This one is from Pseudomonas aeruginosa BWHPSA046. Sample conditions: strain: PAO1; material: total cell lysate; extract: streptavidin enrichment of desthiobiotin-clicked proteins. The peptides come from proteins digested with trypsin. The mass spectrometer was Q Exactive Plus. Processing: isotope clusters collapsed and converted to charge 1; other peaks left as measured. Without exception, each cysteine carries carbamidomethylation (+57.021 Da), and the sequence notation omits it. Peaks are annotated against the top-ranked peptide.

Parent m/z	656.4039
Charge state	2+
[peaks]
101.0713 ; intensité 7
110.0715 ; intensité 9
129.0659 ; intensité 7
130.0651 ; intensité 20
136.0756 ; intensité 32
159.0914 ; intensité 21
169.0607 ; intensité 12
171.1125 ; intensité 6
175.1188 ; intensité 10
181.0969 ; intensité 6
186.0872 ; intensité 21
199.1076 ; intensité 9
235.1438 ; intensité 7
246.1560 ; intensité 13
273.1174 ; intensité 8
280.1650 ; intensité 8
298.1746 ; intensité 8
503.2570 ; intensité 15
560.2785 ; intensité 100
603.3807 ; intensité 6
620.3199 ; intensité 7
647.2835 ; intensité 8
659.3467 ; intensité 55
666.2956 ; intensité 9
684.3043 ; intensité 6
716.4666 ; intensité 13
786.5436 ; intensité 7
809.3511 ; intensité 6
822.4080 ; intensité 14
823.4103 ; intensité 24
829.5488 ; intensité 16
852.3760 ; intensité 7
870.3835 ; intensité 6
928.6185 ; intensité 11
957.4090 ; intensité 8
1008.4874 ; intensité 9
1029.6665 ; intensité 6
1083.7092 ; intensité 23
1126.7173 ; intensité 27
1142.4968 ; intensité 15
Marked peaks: 101.07 imm Q, 169.06 b2-NH3, 186.09 b2, 603.38 y5, 716.47 y6, 829.55 y7, 928.62 y8, 1029.67 y9, 1126.72 y10
Best candidate: GQPTVILAKTIK(+43.01)
Estimated confidence: 55%
Other contenders: GQPTVILAK(+43.01)TIK, probability 35%
Source protein: Pyruvate dehydrogenase E1 component (aceE, Q59637); Protein's organism: Pseudomonas aeruginosa; Neutral mass: 1310.793 Da